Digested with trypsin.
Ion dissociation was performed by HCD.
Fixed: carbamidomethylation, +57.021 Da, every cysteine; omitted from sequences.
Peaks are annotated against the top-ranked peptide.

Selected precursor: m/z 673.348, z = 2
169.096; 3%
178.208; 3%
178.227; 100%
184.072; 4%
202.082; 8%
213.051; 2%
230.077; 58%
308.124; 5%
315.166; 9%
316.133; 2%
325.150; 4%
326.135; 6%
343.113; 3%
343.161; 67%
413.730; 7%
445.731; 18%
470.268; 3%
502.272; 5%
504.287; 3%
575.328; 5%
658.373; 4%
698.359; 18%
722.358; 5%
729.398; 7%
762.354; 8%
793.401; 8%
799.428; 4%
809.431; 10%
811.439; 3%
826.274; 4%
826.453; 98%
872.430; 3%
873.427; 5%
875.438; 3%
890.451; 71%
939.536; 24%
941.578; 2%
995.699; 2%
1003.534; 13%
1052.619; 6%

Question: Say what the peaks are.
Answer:
504.287  y4
575.328  y5 +A
722.358  y6 +M[+15.9949]
793.401  y7 +A
890.451  y8 +P
445.731  y8^2
1003.534  y9 +L
502.272  y9^2
230.077  b2 +ND
343.161  b3 +I
729.398  y7-64
826.453  y8-64
872.430  y8-18
873.427  y8-17
413.730  y8-64^2
939.536  y9-64
1052.619  y10-64
213.051  b2-17
325.150  b3-18
326.135  b3-17
202.082  a2
315.166  a3
169.096  internal-PA
316.133  internal-PAM[+15.9949]

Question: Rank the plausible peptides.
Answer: NDILPAM[+15.9949]ASNRK [high]

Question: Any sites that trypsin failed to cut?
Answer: Uncut after R11; total 1.